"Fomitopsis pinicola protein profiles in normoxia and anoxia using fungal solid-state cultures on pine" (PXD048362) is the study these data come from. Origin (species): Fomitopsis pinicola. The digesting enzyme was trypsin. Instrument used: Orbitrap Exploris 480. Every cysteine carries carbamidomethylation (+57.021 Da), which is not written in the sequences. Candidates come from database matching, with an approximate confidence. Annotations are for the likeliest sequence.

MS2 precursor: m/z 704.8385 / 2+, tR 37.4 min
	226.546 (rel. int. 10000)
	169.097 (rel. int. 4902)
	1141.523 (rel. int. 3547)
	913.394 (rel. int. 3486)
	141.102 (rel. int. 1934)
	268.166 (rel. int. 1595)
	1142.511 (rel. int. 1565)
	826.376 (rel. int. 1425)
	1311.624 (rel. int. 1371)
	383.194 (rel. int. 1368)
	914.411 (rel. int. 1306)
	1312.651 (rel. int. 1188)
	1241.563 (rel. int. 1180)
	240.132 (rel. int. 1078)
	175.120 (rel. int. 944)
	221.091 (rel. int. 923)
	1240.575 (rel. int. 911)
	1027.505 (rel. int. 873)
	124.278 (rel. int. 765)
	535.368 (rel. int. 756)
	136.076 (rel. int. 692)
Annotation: 136.08: imm. Y, 141.10: a2, 169.10: b2, 175.12: y1, 268.17: b3, 383.19: b4, 826.38: y7, 913.39: y8, 1141.52: y10, 1240.58: y11, 1311.62: y12
Peptide call: PAVDLSSENSYAR (confidence 99%)
Calculated mass: 1407.6630 Da | Matched intensity: 53% | Bond coverage: 7 of 12 | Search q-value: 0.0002 | Measured neutral mass: 1407.662 Da | Order not fixed by the main ion series: S7-A12